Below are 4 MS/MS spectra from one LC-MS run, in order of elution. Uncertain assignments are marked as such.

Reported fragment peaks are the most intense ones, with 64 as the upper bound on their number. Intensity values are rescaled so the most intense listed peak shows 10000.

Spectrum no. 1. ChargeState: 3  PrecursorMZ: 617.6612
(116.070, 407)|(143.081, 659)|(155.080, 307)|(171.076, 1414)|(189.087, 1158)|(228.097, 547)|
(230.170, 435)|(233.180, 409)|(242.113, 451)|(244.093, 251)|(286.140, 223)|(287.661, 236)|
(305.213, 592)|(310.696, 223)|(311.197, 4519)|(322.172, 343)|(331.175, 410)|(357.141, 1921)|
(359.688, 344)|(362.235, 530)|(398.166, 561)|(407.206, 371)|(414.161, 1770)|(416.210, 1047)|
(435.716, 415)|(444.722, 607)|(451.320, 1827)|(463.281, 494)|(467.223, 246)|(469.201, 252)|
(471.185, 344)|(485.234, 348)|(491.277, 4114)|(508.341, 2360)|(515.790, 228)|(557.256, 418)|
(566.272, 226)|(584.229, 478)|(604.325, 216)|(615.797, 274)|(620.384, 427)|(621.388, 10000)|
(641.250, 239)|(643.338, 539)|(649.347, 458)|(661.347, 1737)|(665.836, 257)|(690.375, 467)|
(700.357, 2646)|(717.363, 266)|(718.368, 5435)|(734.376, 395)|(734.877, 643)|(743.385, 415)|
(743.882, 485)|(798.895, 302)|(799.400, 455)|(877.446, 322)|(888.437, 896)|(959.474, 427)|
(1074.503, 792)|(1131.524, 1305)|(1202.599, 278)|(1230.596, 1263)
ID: (tmtpro)-GEP(ox)GGP(ox)GADGVP(ox)GK(tmtpro) - 75%
Measured neutral mass: 1849.962 Da
Fragment annotation: 143.081 internal P(ox)G-CO, 171.076 internal P(ox)G, 228.097 internal P(ox)GG, 242.113 internal P(ox)GA, 244.093 internal GAD, 305.213 whole tag, 311.197 y(3)^2, 357.141 internal EP(ox)GG, 362.235 b(1), 398.166 internal P(ox)GGP(ox)G, 414.161 internal P(ox)GADG, 451.320 y(1), 463.281 a(2), 469.201 internal P(ox)GGP(ox)GA, 491.277 b(2), 508.341 y(2), 604.325 b(3), 621.388 y(3), 643.338 b(4)-H2O, 661.347 b(4), 690.375 a(5), 700.357 b(5)-H2O, 718.368 b(5), 888.437 b(7), 959.474 b(8), 1074.503 b(9), 1131.524 b(10), 1202.599 a(11), 1230.596 b(11)

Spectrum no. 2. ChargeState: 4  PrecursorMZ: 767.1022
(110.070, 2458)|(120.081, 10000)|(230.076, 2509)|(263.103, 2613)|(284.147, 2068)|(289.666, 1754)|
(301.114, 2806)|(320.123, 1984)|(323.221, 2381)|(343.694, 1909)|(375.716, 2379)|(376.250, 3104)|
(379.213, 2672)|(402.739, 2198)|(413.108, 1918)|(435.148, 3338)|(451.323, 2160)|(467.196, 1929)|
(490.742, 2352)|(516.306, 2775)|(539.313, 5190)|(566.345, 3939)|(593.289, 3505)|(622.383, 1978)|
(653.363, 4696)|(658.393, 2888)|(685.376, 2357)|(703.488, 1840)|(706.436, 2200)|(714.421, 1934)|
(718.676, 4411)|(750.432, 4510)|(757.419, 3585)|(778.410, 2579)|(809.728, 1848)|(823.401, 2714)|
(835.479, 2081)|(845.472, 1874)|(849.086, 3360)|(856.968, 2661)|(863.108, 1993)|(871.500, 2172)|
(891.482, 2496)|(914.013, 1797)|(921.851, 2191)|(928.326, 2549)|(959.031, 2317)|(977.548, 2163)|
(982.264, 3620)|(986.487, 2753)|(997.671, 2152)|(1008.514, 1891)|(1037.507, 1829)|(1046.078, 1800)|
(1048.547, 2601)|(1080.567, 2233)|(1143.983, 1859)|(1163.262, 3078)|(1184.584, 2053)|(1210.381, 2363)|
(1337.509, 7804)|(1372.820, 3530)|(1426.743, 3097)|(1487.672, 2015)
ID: (tmtpro)-AYFAGGDAGDAFDGFDFGDDPSDK(tmtpro) - 90%
Calculated monoisotopic mass: 3064.3860 Da
Mass error: -2.0 ppm
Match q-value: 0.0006
Measured neutral mass: 3064.380 Da
Fragment annotation: 120.081 imm F, 230.076 internal GGD, 301.114 internal AGGD, 320.123 internal FDG, 375.716 y(4)^2, 376.250 b(1), 435.148 internal DGFD, 451.323 y(1), 490.742 y(6)^2, 539.313 b(2), 566.345 y(2), 658.393 a(3), 750.432 y(4), 757.419 b(4), 986.487 b(7), 1037.507 y(7), 1184.584 y(8)

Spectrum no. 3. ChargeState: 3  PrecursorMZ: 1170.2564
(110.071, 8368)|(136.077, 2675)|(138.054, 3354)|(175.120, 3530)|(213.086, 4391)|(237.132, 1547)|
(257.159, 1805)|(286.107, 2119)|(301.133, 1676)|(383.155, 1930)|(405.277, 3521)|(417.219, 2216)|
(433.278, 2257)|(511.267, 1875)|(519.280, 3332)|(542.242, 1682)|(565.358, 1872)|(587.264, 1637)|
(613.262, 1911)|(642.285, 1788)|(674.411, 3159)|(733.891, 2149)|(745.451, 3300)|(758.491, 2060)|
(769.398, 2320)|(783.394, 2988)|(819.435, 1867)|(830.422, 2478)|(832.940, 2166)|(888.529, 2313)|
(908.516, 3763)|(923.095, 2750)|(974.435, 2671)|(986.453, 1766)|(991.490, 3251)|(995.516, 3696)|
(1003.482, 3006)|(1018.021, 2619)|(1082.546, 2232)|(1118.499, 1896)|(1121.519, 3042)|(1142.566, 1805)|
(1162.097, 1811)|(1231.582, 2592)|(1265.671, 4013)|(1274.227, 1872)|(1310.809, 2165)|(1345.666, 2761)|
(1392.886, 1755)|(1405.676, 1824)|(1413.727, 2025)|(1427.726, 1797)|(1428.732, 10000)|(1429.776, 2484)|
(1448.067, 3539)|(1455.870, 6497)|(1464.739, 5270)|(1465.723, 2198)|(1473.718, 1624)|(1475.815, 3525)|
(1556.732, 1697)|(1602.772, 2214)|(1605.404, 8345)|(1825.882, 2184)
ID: (tmtpro)-QLQAYEVEYHVLQEELIDSSPLSDNQR at M+1 - 99%
Calculated monoisotopic mass: 3506.7490 Da
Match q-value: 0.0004
Measured neutral mass: 3507.747 Da (M+1 peak)
Fragment annotation: 110.071 imm H, 136.077 imm Y, 175.120 y(1), 237.132 internal HV, 301.133 y(5)-H2O^2, 405.277 a(1), 417.219 y(3), 433.278 b(1), 674.411 b(3), 745.451 b(4), 783.394 b(10)^2, 832.940 b(11)^2, 908.516 b(5), 986.453 y(9)-NH3, 1003.482 y(9), 1018.021 b(14)^2, 1082.546 b(15)^2, 1118.499 y(10), 1231.582 y(11), 1265.671 b(8), 1428.732 b(9), 1473.718 y(13), 1602.772 y(14), 1825.882 y(16)-H2O

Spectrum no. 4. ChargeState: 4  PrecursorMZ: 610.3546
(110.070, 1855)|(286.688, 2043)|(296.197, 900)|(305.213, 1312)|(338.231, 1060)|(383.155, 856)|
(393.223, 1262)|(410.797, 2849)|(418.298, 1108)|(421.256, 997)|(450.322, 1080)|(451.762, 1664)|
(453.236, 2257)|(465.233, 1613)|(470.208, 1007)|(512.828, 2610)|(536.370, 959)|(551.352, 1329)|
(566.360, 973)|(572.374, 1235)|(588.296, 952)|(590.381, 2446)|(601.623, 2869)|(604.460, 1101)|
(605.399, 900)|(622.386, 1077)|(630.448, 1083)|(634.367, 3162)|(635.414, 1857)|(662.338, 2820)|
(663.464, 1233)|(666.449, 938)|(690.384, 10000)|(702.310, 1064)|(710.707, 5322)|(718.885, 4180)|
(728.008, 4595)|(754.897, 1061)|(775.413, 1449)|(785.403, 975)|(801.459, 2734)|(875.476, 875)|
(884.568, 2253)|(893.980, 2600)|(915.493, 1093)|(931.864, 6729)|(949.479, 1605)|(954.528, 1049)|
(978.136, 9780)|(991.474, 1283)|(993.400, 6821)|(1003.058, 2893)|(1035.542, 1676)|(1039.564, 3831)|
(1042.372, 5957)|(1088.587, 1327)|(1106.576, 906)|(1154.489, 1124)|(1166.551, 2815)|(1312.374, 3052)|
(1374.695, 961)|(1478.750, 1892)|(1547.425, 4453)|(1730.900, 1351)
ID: no confident match
Measured neutral mass: 2437.389 Da

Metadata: The sample was taken from Homo sapiens. Recorded for this sample: run type: fraction series; material: spinal cord tissue; extract: high-pH reversed-phase peptide fraction; fraction: 55. Digestion protease: trypsin. Mass spectrometer Orbitrap Astral, fragmentation HCD.